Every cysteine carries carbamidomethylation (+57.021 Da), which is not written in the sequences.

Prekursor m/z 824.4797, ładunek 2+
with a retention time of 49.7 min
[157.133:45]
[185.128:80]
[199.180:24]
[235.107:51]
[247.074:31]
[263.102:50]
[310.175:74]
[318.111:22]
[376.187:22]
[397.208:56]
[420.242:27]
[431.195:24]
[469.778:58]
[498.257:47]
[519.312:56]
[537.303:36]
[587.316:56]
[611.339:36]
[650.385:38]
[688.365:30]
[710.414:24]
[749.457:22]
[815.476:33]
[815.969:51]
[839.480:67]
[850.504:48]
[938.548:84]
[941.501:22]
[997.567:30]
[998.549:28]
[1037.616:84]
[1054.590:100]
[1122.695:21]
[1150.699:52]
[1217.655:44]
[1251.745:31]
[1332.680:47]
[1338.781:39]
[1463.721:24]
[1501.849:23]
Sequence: RVIMPLEVVLTSYK (99%)
Mods: none
Monoisotopic mass: 1646.9429 Da
Explained intensity: 48%
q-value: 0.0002
Neutral mass: 1646.945 Da
Ions assigned: 310.175 -> y2, 397.208 -> y3, 498.257 -> y4, 611.339 -> y5, 710.414 -> y6, 839.480 -> b7, 420.242 -> b7^2+, 938.548 -> b8, 469.778 -> b8^2+, 1037.616 -> b9, 519.312 -> b9^2+, 1150.699 -> b10, 1251.745 -> b11, 1338.781 -> b12, 1501.849 -> b13, 815.476 -> p-H2O^2+, 815.969 -> p-NH3^2+

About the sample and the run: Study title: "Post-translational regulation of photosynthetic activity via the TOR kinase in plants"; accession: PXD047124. Sample from Nicotiana benthamiana. Sample details: material: leaf; treatment: AZD-8055 (TOR inhibitor); dose: 10 µM. Proteins were cut into peptides with trypsin. Spectra were acquired by HCD fragmentation; the instrument was Q Exactive.